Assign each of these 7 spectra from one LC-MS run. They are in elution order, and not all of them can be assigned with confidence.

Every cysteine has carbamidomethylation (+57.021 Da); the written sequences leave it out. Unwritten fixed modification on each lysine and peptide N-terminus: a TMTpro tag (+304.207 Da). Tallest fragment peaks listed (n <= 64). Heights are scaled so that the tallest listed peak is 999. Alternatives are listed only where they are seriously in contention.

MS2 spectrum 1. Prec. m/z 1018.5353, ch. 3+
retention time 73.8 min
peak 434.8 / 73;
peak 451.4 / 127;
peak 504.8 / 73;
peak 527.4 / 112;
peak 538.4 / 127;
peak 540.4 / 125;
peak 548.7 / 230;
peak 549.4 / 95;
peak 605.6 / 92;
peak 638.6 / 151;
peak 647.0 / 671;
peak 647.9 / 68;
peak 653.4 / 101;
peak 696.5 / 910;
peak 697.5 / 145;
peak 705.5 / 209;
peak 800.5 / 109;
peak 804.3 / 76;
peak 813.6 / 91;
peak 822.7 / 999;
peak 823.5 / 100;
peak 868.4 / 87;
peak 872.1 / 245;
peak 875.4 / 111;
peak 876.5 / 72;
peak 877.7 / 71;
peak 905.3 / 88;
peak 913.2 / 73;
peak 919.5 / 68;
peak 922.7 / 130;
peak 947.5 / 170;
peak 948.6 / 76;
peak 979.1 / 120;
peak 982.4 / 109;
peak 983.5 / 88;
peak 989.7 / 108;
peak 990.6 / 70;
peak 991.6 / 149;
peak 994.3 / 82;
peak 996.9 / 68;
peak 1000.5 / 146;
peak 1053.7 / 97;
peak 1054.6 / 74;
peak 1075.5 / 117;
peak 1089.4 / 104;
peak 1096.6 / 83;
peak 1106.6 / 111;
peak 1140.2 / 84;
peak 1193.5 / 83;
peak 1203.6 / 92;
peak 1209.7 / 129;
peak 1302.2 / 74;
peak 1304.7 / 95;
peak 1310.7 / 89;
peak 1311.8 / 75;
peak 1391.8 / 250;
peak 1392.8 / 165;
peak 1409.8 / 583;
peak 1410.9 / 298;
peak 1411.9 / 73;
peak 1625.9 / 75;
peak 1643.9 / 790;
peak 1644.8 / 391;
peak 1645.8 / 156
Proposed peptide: GSQ(+0.98)QYRALTVPELTQQM(+15.99)FDSK with an M+1 precursor
Probability correct: 0.45
Competing matches: GSQQ(+0.98)YRALTVPELTQQM(+15.99)FDSK with an M+1 precursor - 0.45
Observed mass: 3052.584 Da (M+1 peak)
Peak assignments (first sequence): 451.4 -> y1 | 538.4 -> y2 | 605.6 -> b8²⁺ | 647.0 -> b9-H2O²⁺ | 653.4 -> y3 | 696.5 -> b10-H2O²⁺ | 705.5 -> b10²⁺ | 800.5 -> y4 | 813.6 -> y11-H2O²⁺ | 822.7 -> y11²⁺ | 872.1 -> y12²⁺ | 875.4 -> b13²⁺ | 922.7 -> y13²⁺ | 947.5 -> y5 | 948.6 -> y5 isotope | 979.1 -> y14²⁺ | 989.7 -> b15²⁺ | 1053.7 -> b16²⁺ | 1075.5 -> y6 | 1096.6 -> b7 | 1203.6 -> y7 | 1209.7 -> b8 | 1304.7 -> y8 | 1310.7 -> b9 | 1311.8 -> b9 isotope | 1391.8 -> b10-H2O | 1392.8 -> b10-H2O isotope | 1409.8 -> b10 | 1410.9 -> b10 isotope | 1625.9 -> y11-H2O | 1643.9 -> y11 | 1644.8 -> y11 isotope

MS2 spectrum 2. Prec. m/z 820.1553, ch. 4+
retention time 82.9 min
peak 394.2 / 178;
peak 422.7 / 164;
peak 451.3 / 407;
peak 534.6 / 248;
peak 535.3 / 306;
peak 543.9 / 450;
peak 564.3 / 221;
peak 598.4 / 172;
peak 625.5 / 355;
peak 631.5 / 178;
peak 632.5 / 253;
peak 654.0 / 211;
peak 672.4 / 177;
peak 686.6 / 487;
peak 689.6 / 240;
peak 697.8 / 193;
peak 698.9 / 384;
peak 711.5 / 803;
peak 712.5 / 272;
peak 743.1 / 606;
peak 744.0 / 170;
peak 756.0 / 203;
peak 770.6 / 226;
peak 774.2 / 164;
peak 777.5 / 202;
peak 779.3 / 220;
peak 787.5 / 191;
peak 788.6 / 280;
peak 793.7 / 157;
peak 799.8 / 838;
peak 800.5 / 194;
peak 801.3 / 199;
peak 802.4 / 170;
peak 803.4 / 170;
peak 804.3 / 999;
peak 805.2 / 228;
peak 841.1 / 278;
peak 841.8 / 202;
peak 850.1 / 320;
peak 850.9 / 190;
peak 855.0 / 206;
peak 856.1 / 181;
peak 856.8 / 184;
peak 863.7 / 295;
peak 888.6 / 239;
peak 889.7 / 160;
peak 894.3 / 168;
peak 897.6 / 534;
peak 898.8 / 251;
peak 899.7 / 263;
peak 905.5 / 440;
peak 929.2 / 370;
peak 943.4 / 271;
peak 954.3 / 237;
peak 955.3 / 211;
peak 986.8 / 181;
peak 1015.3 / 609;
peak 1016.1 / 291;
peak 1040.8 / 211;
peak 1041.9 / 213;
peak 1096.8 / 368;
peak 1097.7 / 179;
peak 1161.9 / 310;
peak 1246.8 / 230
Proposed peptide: MVHN(+0.98)GIEYGDMQLICEAYHLM(+15.99)K
Probability correct: 0.95
PTMs: deamidation on N4 and oxidation on M21 | Formula: C131[13C]14H227N31[15N]4O42S4 | Observed mass: 3276.592 Da
Peak assignments: 394.2 -> b4²⁺ | 422.7 -> b5²⁺ | 451.3 -> y1 | 535.3 -> b2 | 543.9 -> b7²⁺ | 598.4 -> y2 | 625.5 -> b8²⁺ | 654.0 -> b9²⁺ | 672.4 -> b3 | 686.6 -> y8²⁺ | 711.5 -> y3 | 712.5 -> y3 isotope | 743.1 -> y9²⁺ | 787.5 -> b4 | 799.8 -> y10²⁺ | 841.1 -> b12²⁺ | 894.3 -> b20³⁺ | 897.6 -> b13²⁺ | 929.2 -> y12²⁺ | 943.4 -> b21³⁺ | 954.3 -> b14²⁺ | 986.8 -> y13²⁺ | 1015.3 -> y14²⁺ | 1096.8 -> y15²⁺

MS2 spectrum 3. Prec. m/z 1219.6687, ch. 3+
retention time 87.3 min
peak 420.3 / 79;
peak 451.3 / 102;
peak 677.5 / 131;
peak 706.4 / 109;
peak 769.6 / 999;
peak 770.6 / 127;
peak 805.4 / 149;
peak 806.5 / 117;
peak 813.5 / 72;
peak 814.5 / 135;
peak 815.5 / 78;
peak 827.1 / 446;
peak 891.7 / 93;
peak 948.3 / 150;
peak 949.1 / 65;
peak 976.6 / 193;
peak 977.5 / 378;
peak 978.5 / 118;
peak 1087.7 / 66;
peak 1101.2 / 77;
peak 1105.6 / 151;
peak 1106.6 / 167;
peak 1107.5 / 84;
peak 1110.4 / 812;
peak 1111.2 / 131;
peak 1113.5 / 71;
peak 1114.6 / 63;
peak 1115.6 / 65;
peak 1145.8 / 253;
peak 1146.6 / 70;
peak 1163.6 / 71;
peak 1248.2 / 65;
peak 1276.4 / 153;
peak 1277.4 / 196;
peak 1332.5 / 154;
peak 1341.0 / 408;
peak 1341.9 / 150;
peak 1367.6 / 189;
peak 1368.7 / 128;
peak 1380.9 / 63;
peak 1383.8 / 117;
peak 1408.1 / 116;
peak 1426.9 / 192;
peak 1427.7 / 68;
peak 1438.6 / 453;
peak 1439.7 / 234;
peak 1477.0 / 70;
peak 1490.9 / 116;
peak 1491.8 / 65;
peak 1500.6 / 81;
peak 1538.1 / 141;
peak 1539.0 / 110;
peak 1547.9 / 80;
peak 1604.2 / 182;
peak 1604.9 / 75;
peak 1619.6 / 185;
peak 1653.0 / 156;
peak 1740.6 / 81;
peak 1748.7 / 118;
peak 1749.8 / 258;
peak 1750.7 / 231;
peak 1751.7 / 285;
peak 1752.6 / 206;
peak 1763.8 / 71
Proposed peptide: DATNVGDEGGFAPNILEN(+0.98)KEGLELLK
Probability correct: 0.99
PTMs: deamidation on N18 | Formula: C143[13C]21H265N33[15N]6O53 | Observed mass: 3655.984 Da
Peak assignments: 420.3 -> b1 | 451.3 -> y1 | 677.5 -> y3 | 706.4 -> b4 | 769.6 -> y8²⁺ | 805.4 -> b5 | 813.5 -> y16³⁺ | 827.1 -> y9²⁺ | 891.7 -> y10²⁺ | 948.3 -> y11²⁺ | 976.6 -> y6 | 977.5 -> b7 | 978.5 -> b7 isotope | 1087.7 -> y7-H2O | 1101.2 -> y14-H2O²⁺ | 1105.6 -> y7 | 1106.6 -> b8 | 1107.5 -> b8 isotope | 1110.4 -> y14²⁺ | 1145.8 -> y15²⁺ | 1163.6 -> b9 | 1248.2 -> y17²⁺ | 1276.4 -> y18²⁺ | 1341.0 -> y19²⁺ or b20²⁺ | 1367.6 -> b11 | 1368.7 -> b11 isotope | 1426.9 -> y21²⁺ | 1438.6 -> b12 | 1439.7 -> b12 isotope | 1490.9 -> b23²⁺ | 1538.1 -> y8 | 1539.0 -> y8 isotope | 1604.2 -> b25²⁺ | 1619.6 -> y25²⁺ | 1653.0 -> y9

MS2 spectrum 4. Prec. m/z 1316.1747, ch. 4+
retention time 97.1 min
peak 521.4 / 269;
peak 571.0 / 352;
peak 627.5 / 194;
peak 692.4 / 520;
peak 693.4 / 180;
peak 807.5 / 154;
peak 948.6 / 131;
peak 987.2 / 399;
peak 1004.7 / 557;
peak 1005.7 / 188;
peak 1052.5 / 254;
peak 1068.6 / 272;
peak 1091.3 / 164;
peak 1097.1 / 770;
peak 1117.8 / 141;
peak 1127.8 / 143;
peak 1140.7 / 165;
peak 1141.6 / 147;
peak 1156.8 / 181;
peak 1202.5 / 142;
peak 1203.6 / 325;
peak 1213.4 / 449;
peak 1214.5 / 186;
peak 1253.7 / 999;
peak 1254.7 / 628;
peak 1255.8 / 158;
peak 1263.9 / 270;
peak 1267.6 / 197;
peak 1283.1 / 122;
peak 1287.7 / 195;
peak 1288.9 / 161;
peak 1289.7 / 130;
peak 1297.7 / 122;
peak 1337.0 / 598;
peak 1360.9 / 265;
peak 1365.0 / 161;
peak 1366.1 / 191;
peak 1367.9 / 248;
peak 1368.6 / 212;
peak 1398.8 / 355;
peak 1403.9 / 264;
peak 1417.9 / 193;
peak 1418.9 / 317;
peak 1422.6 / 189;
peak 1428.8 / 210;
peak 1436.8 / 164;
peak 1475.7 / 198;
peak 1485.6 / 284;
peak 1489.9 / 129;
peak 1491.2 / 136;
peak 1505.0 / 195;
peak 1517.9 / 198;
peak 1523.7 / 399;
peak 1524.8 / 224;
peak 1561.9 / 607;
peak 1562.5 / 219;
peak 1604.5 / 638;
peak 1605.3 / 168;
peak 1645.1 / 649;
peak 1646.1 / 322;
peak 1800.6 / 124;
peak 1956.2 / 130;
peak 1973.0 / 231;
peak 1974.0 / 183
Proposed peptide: HSNALVDVLPPEADSSIMMLTSDQKPDVMYADIGGM(+15.99)DIQK with an M+1 precursor
Probability correct: 0.70
Competing matches: HSNALVDVLPPEADSSIMMLTSDQKPDVM(+15.99)YADIGGMDIQK with an M+1 precursor - 0.25
Positional isomers that this scan does not fully resolve.
Observed mass: 5260.670 Da (M+1 peak)
Peak assignments (first sequence): 521.4 -> b7²⁺ | 571.0 -> b8²⁺ | 627.5 -> b9²⁺ | 692.4 -> y3 | 693.4 -> y3 isotope | 807.5 -> y4 | 987.2 -> y15²⁺ | 1068.6 -> y7 | 1097.1 -> b25³⁺ | 1140.7 -> b8 | 1141.6 -> b8 isotope | 1156.8 -> b19²⁺ | 1213.4 -> b20²⁺ | 1253.7 -> b9 | 1254.7 -> b9 isotope | 1263.9 -> b21²⁺ | 1337.0 -> y31³⁺ | 1360.9 -> b32³⁺ | 1365.0 -> b23²⁺ | 1398.8 -> b33³⁺ | 1418.9 -> y20²⁺ | 1428.8 -> b24²⁺ | 1436.8 -> b35³⁺ | 1475.7 -> y21²⁺ | 1485.6 -> b36³⁺ | 1523.7 -> b37³⁺ | 1561.9 -> b38³⁺ | 1604.5 -> b39³⁺ | 1645.1 -> b25²⁺ | 1800.6 -> b28²⁺ | 1956.2 -> y30²⁺ | 1973.0 -> y15 | 1974.0 -> y15 isotope

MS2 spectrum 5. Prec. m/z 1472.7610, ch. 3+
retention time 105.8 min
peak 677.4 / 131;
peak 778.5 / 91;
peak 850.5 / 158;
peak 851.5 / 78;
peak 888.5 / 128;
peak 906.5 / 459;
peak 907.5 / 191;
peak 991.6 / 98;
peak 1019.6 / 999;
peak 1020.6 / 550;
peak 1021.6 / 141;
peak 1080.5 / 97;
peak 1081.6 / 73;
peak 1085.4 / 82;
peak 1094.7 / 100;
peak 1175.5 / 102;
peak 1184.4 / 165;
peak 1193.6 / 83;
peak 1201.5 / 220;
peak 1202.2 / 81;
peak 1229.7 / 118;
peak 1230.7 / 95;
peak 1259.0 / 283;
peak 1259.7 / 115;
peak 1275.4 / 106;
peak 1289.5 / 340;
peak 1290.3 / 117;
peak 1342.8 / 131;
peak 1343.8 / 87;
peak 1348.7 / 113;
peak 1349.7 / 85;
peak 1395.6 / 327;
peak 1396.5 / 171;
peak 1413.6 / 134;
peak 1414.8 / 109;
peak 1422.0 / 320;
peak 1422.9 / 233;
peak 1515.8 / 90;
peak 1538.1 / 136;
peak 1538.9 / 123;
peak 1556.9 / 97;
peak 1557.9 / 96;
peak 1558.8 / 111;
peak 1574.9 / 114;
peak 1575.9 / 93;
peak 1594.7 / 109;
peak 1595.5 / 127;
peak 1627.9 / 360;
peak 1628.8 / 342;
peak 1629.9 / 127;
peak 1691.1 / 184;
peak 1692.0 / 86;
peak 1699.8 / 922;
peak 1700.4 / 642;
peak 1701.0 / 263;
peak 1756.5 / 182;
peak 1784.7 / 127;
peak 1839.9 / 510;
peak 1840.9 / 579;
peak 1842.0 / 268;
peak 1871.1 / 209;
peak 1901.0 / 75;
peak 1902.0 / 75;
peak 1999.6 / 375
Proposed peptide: N(+0.98)GSITQIPILTMPNDDITHPIPDLTGYITEGQIYVDR
Probability correct: 0.90
PTMs: deamidation on N1 | Formula: C190[13C]7H312N46[15N]2O64S | Observed mass: 4415.261 Da
Peak assignments: 677.4 -> b4 | 778.5 -> b5 | 850.5 -> y7 | 851.5 -> y7 isotope | 888.5 -> b6-H2O | 906.5 -> b6 | 907.5 -> b6 isotope | 991.6 -> a7 | 1019.6 -> b7 | 1020.6 -> b7 isotope | 1080.5 -> y9 | 1081.6 -> y9 isotope | 1184.4 -> b19²⁺ | 1193.6 -> y10 | 1201.5 -> y21²⁺ | 1229.7 -> b9 | 1230.7 -> b9 isotope | 1259.0 -> y22²⁺ | 1289.5 -> b21²⁺ | 1342.8 -> b10 | 1343.8 -> b10 isotope | 1395.6 -> b23²⁺ | 1413.6 -> y12 | 1414.8 -> y12 isotope | 1422.0 -> y25²⁺ | 1538.1 -> y27²⁺ | 1556.9 -> b12-H2O | 1574.9 -> b12 | 1575.9 -> b12 isotope | 1594.7 -> y28²⁺ | 1627.9 -> y14 | 1628.8 -> y14 isotope | 1699.8 -> y30²⁺ | 1839.9 -> y16 | 1840.9 -> y16 isotope | 1901.0 -> b15 | 1902.0 -> b15 isotope

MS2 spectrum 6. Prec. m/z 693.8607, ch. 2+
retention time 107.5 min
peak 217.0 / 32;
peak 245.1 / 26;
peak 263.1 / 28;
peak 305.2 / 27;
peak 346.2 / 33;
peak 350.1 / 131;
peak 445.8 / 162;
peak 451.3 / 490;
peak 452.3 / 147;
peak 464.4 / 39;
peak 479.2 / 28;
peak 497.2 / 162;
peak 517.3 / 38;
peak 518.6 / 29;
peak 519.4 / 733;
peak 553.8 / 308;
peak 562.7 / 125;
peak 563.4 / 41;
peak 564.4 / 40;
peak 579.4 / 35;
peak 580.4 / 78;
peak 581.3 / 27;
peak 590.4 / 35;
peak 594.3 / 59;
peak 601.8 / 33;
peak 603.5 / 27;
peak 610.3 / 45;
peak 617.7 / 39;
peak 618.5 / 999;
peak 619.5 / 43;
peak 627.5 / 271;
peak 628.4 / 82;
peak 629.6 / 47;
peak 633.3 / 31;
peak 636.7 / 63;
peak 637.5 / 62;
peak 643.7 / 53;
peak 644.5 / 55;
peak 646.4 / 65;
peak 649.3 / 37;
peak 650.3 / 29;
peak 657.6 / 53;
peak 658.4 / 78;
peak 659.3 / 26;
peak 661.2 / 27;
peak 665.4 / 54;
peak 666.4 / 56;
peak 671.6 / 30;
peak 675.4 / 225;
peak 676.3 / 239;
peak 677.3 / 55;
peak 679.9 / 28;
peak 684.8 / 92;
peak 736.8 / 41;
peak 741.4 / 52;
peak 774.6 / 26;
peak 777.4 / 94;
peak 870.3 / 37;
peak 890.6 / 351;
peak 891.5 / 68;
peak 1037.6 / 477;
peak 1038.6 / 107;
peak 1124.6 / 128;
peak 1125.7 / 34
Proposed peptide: LVEMLFSED
Probability correct: 0.99
PTMs: only the fixed ones | Formula: C56[13C]7H100N10[15N]2O20S | Observed mass: 1385.707 Da | Specificity: one end was not made by the enzyme
Peak assignments: 245.1 -> y2-H2O | 263.1 -> y2 | 350.1 -> y3 | 479.2 -> y4-H2O | 497.2 -> y4 | 517.3 -> b2 | 610.3 -> y5 | 618.5 -> a3 | 646.4 -> b3 | 684.8 -> parent-H2O²⁺ | 741.4 -> y6 | 777.4 -> b4 | 870.3 -> y7 | 890.6 -> b5 | 891.5 -> b5 isotope | 1037.6 -> b6 | 1038.6 -> b6 isotope | 1124.6 -> b7 | 1125.7 -> b7 isotope

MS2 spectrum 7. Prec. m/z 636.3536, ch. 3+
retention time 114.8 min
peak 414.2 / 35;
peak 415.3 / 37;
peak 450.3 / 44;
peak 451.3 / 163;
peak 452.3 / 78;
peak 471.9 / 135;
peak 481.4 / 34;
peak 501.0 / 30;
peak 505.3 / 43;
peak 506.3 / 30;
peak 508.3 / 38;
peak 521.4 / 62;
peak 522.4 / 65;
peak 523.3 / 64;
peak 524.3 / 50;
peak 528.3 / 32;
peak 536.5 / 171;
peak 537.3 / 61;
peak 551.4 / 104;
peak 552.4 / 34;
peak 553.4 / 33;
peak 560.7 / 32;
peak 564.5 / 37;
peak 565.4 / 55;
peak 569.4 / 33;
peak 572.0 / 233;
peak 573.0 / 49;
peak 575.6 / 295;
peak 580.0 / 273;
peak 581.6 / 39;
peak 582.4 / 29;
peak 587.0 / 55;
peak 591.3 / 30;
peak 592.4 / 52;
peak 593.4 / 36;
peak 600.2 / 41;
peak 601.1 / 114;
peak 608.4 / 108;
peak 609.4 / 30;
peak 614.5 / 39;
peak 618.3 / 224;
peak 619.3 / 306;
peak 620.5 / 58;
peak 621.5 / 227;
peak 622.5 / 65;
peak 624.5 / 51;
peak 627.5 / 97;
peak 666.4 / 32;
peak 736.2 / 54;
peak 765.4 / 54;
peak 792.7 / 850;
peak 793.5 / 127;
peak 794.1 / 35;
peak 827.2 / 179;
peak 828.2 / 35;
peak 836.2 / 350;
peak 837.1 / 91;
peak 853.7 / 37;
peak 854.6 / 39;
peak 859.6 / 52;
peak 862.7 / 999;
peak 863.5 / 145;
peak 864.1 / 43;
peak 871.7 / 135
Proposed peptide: AATAPLLEAVDNLSAF
Probability correct: 0.90
PTMs: only the fixed ones | Formula: C80[13C]7H140N18[15N]2O27 | Observed mass: 1906.039 Da | Specificity: one end was not made by the enzyme
Peak assignments: 536.5 -> b8²⁺ | 551.4 -> y5 | 552.4 -> y5 isotope | 572.0 -> b9²⁺ | 619.3 -> b4 | 621.5 -> b10²⁺ | 666.4 -> y6 | 765.4 -> y7 | 792.7 -> b13²⁺ | 827.2 -> b14-H2O²⁺ | 836.2 -> b14²⁺ or y8 | 862.7 -> b15-H2O²⁺ | 871.7 -> b15²⁺

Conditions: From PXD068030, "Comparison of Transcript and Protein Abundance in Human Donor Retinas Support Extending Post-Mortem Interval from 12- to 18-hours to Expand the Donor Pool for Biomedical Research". The sample was taken from Homo sapiens. Experimental condition: material: retina (macular punch inferior to fovea); mixed in multiplex: post-mortem interval 12 h and 18 h, 7 donors; fraction: high pH fraction 27% acetonitrile. Proteins were proteolysed with trypsin. Note that the data were acquired on Orbitrap Eclipse with CID fragmentation. The fragment scans are low resolution (about ±0.5 m/z).